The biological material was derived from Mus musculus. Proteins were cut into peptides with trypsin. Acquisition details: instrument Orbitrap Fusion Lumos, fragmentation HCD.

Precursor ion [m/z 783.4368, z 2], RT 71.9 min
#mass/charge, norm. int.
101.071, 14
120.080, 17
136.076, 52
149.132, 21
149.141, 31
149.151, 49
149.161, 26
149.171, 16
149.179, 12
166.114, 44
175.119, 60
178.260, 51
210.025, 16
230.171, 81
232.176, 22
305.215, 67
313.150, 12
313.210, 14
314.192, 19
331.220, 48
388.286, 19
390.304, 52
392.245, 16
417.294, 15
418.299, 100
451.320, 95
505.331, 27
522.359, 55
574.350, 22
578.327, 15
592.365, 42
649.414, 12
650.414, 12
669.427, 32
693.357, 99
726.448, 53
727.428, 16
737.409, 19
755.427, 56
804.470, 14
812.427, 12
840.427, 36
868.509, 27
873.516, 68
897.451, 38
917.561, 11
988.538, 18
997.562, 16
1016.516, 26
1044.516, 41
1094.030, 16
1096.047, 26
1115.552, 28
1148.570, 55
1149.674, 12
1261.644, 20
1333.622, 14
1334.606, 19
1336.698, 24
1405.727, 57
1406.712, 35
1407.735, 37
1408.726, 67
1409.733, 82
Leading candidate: [TMTpro]-IC[Carbamidomethyl]DFGFAK[TMTpro]
Certainty: 0.98
Formula: C60[13C]14H114N12[15N]4O18S
Calculated monoisotopic mass: 1564.8569 Da
Precursor error: +1.4 ppm
Explained intensity: 42%
Bond coverage: 7 of 7
Order not shown by the fragments: none
Ions assigned:
120.080	immonium F
305.215	tag ion
390.304	a_1
418.299	b_1
451.320	y_1
505.331	y_2-NH3
522.359	y_2
578.327	b_2
669.427	y_3
693.357	b_3
726.448	y_4
812.427	a_4
840.427	b_4
873.516	y_5
897.451	b_5
988.538	y_6
1016.516	a_6
1044.516	b_6
1115.552	b_7
1148.570	y_7